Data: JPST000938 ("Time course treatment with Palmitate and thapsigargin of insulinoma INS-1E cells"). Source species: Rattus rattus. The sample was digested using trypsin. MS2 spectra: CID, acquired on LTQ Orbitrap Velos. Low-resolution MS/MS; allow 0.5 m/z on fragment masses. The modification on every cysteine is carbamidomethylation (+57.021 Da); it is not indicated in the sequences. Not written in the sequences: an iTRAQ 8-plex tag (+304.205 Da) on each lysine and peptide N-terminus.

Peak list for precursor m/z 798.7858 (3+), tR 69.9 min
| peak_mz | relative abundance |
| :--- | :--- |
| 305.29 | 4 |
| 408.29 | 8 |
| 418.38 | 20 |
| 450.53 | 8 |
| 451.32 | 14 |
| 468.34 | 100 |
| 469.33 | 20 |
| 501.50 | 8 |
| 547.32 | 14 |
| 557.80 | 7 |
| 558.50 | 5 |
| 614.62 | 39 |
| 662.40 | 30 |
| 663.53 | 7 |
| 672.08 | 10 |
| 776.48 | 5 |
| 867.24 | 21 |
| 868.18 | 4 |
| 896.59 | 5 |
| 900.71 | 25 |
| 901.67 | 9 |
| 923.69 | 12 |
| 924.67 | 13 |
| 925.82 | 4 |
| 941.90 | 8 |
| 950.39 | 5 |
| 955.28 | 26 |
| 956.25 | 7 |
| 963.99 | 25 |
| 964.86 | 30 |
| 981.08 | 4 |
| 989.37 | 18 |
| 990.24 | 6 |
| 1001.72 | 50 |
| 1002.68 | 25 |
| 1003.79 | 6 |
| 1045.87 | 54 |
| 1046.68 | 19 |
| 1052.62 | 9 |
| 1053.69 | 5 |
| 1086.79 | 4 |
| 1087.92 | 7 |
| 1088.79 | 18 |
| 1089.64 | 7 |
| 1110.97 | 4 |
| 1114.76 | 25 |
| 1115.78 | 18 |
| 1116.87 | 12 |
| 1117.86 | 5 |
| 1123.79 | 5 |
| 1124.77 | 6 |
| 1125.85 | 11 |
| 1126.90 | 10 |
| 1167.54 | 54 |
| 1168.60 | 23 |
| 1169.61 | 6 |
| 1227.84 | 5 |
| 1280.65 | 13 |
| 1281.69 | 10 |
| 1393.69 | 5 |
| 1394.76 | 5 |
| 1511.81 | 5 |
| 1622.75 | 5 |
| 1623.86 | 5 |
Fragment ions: y4 468.34 | y5 +K 900.71 | y6 +T 1001.72 | y6^2 501.50 | y7 +I 1114.76 | y7^2 557.80 | y8 +I 1227.84 | y8^2 614.62 | y9^2 +D 672.08 | y12^2 +NFE 867.24 | y13^2 +D 924.67 | y14^2 +E 989.37 | b1 +I 418.38 | b2 +E 547.32 | b3 +D 662.40 | b4 +N 776.48 | b7 +FED 1167.54 | b8 +I 1280.65 | b9 +I 1393.69 | b11^2 +TK 963.99 | b11-H2O^2 955.28 | y4 13C 469.33 | b3 13C 663.53 | y5 13C 901.67 | y6 13C 1002.68 | y7 13C 1115.78 | b7 13C 1168.60 | b8 13C 1281.69 | b9 13C 1394.76
Putative peptide: IEDNFEDIITKPPVR
Posterior probability: 99%
Modified residues: only the fixed ones
Formula: C94[13C]14H176N26[15N]2O32
Monoisotopic mass: 2393.3416 Da
Precursor mass error: -2.5 ppm
Intensity explained: 66%
Bond coverage: 10 of 14
Measured neutral mass: 2393.336 Da
Residues whose order the peaks leave open: F5-E6, P12-R15